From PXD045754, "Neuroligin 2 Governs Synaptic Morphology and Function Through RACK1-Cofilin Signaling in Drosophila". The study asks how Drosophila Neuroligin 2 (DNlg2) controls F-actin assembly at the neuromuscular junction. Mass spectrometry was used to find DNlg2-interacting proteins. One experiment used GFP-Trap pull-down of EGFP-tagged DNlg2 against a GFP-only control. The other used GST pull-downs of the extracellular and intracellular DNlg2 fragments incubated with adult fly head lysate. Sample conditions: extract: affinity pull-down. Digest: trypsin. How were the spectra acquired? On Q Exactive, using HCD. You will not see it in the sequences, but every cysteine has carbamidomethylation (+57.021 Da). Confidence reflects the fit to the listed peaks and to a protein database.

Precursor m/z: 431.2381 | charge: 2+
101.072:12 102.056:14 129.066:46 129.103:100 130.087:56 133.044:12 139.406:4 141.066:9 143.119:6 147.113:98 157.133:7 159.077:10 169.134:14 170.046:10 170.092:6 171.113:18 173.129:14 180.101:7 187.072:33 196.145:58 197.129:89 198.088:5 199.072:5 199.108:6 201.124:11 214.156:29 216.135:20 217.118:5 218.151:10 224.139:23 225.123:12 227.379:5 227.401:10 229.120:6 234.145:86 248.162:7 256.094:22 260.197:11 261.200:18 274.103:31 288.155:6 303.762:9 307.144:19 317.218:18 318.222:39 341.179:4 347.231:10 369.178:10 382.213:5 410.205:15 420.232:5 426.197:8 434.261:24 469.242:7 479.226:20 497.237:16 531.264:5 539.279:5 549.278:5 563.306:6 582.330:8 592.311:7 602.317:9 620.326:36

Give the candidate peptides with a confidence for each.
* QIGESISK - very strong, 99%

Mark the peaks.
y1+ (147.113), y2+ (234.145), y3+ (347.231), y4+ (434.261), y5+ (563.306), y6+ (620.326), y1-H2O+ (129.103), y1-NH3+ (130.087), y2-H2O+ (216.135), y2-NH3+ (217.118), y6-H2O+ (602.317), b2-H2O+ (224.139), b2-NH3+ (225.123), b4-H2O+ (410.205), b5-H2O+ (497.237), a1+ (101.072), a2+ (214.156), GES-H2O internal (256.094), GES internal (274.103), SIS internal (288.155), immonium E (102.056)

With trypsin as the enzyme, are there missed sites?
None present.